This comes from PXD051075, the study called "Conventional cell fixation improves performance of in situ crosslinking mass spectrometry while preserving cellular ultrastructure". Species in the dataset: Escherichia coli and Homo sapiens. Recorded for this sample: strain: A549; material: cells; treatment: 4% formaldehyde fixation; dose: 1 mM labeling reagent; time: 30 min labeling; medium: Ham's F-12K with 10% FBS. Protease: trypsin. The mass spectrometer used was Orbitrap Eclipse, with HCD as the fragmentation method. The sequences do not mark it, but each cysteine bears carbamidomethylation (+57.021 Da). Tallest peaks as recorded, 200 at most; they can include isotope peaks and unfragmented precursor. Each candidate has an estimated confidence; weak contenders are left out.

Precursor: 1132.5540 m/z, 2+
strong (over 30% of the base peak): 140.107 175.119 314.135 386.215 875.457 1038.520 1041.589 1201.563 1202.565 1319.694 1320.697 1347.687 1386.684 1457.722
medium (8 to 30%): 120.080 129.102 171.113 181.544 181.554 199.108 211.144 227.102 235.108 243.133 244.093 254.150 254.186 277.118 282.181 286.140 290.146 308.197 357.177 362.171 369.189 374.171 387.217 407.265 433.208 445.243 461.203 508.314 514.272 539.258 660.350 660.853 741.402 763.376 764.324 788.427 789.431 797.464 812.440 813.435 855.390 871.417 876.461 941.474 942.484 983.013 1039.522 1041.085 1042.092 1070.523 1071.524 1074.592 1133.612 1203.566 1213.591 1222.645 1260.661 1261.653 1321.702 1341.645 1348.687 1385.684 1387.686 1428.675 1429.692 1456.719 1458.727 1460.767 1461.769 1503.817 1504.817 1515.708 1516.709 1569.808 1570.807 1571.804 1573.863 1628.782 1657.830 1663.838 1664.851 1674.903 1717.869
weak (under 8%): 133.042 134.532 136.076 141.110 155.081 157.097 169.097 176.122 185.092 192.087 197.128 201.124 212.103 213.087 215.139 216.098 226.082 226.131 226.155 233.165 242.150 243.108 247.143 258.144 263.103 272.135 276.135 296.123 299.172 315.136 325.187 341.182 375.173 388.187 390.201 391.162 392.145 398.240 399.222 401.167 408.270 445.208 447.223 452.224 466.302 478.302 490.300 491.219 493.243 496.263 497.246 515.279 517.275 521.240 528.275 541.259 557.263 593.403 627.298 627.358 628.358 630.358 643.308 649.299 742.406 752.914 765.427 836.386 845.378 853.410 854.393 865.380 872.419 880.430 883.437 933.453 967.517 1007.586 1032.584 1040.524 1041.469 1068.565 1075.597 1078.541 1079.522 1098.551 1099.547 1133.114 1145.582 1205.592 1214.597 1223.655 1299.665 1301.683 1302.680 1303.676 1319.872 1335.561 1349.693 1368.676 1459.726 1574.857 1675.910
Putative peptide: FSPTDFLAK[Propionyl]MEEANIQPNR (prob. 90%)
PTMs: propionylation on K9
Monoisotopic mass: 2263.0943 Da
Precursor error: -0.4 ppm
Share of listed intensity explained: 24%
Bonds covered: 14 of 18
Protein match: Leucine-rich PPR motif-containing protein, mitochondrial (LRPPRC, P42704)
Position in protein: 179-197
Species: Homo sapiens
Precursor neutral mass: 2263.093 Da
Interpreted peaks: y3 (386.215), y1 (175.119), y10 iso1 (1202.565), PTD internal (314.135), y10 (1201.563), y12 (1456.719), SPT internal (286.140), imm(F) (120.080), y11 (1385.684), y10 iso2 (1203.566), y13 iso2 (1571.804), y4 (514.272), y9 (1070.523), b4 (433.208), y8 (941.474), y8 iso1 (942.484), b2 (235.108), y7 (812.440), y13 iso1 (1570.807), y3 iso1 (387.217), PTDF internal (461.203), y6 (741.402), y3-NH3 (369.189), y13 (1569.808), y4-NH3 (497.246), SPTD internal (401.167), y4 iso1 (515.279), PTD-H2O internal (296.123), ANI internal (299.172), y6 iso1 (742.406), y5 (627.358), K[Propionyl]ME internal (445.208), y2-NH3 (272.135), DFLA internal (447.223), y1 iso1 (176.122), y4-H2O (496.263), PTD internal iso1 (315.136)